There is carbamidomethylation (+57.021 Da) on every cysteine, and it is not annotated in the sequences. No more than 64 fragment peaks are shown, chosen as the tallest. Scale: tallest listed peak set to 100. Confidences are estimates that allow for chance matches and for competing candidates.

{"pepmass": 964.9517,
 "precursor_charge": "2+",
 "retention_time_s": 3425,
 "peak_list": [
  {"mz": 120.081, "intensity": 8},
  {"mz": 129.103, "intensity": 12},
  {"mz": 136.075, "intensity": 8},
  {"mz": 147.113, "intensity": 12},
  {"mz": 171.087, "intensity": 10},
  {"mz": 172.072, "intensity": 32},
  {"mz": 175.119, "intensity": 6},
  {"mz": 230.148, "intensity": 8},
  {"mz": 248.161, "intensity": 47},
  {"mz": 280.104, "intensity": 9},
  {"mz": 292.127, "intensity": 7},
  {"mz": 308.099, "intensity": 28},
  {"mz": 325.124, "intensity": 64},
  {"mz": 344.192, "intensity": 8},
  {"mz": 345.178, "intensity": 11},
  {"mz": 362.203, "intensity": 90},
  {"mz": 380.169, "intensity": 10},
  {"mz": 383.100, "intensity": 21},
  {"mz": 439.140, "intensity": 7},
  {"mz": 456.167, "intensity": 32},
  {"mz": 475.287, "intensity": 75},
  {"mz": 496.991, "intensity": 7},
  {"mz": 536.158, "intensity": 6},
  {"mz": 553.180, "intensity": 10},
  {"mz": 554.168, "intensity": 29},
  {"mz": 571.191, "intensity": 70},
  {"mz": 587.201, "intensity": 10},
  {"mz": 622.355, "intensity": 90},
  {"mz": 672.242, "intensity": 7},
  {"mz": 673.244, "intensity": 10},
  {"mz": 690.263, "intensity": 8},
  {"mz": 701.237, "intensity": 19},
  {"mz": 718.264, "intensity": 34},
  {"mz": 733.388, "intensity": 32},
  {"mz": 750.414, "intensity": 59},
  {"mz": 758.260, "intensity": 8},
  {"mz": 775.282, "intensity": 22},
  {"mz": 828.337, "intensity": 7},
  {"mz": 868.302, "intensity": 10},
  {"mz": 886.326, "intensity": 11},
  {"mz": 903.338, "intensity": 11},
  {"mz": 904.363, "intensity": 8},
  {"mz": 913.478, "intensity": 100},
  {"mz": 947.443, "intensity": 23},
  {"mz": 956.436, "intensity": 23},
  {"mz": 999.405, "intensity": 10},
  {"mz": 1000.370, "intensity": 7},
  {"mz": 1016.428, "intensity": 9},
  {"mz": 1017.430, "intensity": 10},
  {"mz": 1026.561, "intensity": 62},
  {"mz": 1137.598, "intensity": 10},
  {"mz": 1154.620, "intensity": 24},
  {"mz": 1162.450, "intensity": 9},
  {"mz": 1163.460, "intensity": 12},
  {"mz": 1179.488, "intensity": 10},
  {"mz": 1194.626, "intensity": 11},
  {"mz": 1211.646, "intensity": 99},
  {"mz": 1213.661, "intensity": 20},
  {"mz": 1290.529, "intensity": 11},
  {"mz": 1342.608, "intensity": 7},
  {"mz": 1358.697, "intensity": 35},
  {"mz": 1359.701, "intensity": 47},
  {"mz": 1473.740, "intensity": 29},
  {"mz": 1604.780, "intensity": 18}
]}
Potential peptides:
- GNH[Oxidation]MDFGQLYQFLNTK (prob. 98%)
Precursor error: +0.1 ppm | Backbone bonds with an ion: 14 of 15 | Protein: RWD domain-containing protein 2B (RWDD2B, P57060) | Protein positions: 289-304 | Organism: Homo sapiens | Measured neutral mass: 1927.889 Da | Order not fixed by the main ion series: G1-N2
Annotation: 147.113 is y1 | 248.161 is y2 | 362.203 is y3 | 475.287 is y4 | 622.355 is y5 | 750.414 is y6 | 913.478 is y7 | 1026.561 is y8 | 1154.620 is y9 | 1211.646 is y10 | 1358.697 is y11 | 1473.740 is y12 | 1604.780 is y13 | 172.072 is b2 | 325.124 is b3 | 456.167 is b4 | 571.191 is b5 | 718.264 is b6 | 775.282 is b7 | 903.338 is b8 | 1016.428 is b9 | 1179.488 is b10 | 129.103 is y1-H2O | 230.148 is y2-H2O | 344.192 is y3-H2O | 345.178 is y3-NH3 | 733.388 is y6-NH3 | 1137.598 is y9-NH3 | 1194.626 is y10-NH3 | 308.099 is b3-NH3 | 439.140 is b4-NH3 | 553.180 is b5-H2O | 554.168 is b5-NH3 | 701.237 is b6-NH3 | 758.260 is b7-NH3 | 999.405 is b9-NH3 | 1162.450 is b10-NH3 | 1290.529 is b11-NH3 | 690.263 is a6 | 956.436 is precursor-NH3++ | 292.127 is YQ internal | 120.081 is immonium F | 136.075 is immonium Y | 1017.430 is b9 isotope | 1163.460 is b10-NH3 isotope | 1359.701 is y11 isotope

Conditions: Organism: Homo sapiens. Enzymatic digestion was performed using trypsin. The fragmentation method was HCD.